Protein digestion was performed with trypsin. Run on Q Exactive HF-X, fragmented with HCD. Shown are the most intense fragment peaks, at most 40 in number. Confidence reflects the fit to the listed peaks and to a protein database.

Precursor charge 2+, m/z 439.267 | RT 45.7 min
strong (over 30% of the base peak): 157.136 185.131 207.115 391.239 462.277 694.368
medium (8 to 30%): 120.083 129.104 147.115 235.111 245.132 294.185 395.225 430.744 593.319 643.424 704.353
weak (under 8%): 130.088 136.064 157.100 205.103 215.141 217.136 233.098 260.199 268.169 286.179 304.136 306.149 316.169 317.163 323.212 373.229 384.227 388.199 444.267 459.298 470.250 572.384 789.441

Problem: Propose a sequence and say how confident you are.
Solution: SFAIAQLK [0.99]

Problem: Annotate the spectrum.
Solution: 147.115 is y_1 +K, 260.199 is y_2 +L, 459.298 is y_4 +AQ, 572.384 is y_5 +I, 643.424 is y_6 +A, 235.111 is b_2 +SF, 306.149 is b_3 +A, 129.104 is y_1-H2O, 130.088 is y_1-NH3, 207.115 is a_2, 384.227 is internal AIAQ, 120.083 is immonium F
Likely interfering peptide: ALTMAPFK [z=2] - 185.131 is b_2, 286.179 is b_3, 294.185 is y_2, 391.239 is y_3, 462.277 is y_4, 593.319 is y_5, 694.368 is y_6